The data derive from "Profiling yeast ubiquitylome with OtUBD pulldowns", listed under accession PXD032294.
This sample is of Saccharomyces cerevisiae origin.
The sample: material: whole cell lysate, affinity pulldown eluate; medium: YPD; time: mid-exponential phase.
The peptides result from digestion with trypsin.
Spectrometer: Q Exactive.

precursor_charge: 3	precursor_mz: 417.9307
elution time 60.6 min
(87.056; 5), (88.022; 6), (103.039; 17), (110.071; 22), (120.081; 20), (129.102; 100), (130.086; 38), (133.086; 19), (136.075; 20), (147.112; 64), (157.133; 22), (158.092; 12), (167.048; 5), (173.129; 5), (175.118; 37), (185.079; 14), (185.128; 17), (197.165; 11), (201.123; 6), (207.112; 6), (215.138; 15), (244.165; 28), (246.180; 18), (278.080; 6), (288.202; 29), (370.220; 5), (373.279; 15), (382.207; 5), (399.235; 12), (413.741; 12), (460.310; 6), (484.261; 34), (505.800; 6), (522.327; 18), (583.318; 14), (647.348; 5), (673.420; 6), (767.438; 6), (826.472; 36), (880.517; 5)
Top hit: KIALPTRVEPK (prob. 0.90)
PTMs: none
Calculated mass: 1250.7711 Da
Precursor mass error: -0.6 ppm
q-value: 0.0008
Protein match: Vacuolar transporter chaperone complex subunit 1 (VTC1, P40046)
Residues: 14-24
Taxon: Saccharomyces cerevisiae
Residues whose order the peaks leave open: K1-I2, A3-L4, P5-E9
Annotated peaks:
147.11  y1
244.17  y2
826.47  y7
413.74  y7++
505.80  y9++
129.10  y1-H2O
130.09  y1-NH3
583.32  internal PTRVE